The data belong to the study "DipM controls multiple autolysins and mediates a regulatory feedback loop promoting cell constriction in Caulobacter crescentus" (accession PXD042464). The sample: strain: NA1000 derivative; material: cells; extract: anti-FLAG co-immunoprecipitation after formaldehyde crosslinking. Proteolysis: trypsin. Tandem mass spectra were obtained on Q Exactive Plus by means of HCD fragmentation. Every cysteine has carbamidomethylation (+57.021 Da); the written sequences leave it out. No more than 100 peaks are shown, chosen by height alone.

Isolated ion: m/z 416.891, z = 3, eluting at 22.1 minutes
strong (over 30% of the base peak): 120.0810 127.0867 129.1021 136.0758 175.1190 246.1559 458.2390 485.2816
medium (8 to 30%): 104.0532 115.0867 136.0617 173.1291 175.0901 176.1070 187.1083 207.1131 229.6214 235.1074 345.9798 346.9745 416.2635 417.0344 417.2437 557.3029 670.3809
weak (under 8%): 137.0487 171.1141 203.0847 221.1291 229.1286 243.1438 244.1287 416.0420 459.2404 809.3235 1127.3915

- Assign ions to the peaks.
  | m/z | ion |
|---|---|
| 175.1190 | y1 +R |
| 246.1559 | y2 +A |
| 458.2390 | y4 +PD |
| 229.6214 | y4^2 |
| 557.3029 | y5 +V |
| 670.3809 | y6 +L |
| 229.1286 | y2-17 |
| 221.1291 | a2 |
| 244.1287 | internal-DK |
| 120.0810 | F immonium |
| 459.2404 | y4 iso1 |

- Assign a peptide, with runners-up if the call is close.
  1) FTSDKLVPDAR 99%